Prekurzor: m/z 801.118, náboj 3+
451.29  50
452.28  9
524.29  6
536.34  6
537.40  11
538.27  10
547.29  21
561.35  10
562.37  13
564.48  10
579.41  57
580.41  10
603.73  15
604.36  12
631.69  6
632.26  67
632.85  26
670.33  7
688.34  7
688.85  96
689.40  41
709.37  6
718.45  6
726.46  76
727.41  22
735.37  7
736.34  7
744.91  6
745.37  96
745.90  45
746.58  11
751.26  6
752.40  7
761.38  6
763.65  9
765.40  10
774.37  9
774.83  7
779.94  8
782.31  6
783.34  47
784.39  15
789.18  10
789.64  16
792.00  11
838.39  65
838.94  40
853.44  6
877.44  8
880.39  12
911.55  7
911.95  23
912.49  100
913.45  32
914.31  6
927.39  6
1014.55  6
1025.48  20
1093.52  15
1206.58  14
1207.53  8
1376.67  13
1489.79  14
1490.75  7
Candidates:
#1 (+304.21)-EEM(+15.99)GIGGVLGLLWFQK(+304.21): 0.99
Chemical formula: C99[13C]14H179N21[15N]4O29S | Backbone bonds with an ion: 9 of 15 | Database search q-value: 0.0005 | Organism: Homo sapiens | Measured neutral mass: 2400.332 Da
What each peak is:
* 451.29 = y1
* 579.41 = y2
* 726.46 = y3
* 912.49 = y4
* 1025.48 = y5
* 761.38 = y11^2
* 880.39 = b5
* 1093.52 = b8
* 547.29 = b8^2
* 1206.58 = b9
* 603.73 = b9^2
* 632.26 = b10^2
* 1376.67 = b11
* 688.85 = b11^2
* 1489.79 = b12
* 745.37 = b12^2
* 838.39 = b13^2
* 911.95 = b14^2
* 561.35 = y2-18
* 562.37 = y2-17
* 709.37 = y3-17
* 752.40 = y11-18^2
* 452.28 = y1 13C
* 580.41 = y2 13C
* 727.41 = y3 13C
* 913.45 = y4 13C
* 1207.53 = b9 13C
* 1490.75 = b12 13C

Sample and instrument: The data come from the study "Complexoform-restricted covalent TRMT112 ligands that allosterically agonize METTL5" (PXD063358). The analysed material came from Homo sapiens. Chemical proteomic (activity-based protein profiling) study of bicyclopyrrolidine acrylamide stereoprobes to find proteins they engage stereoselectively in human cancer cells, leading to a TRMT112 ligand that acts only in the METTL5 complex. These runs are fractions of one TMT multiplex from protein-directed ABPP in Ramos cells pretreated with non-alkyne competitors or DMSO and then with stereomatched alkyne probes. Digested with trypsin. These are CID spectra. Fragment masses are of low resolution, good to about 0.5 m/z.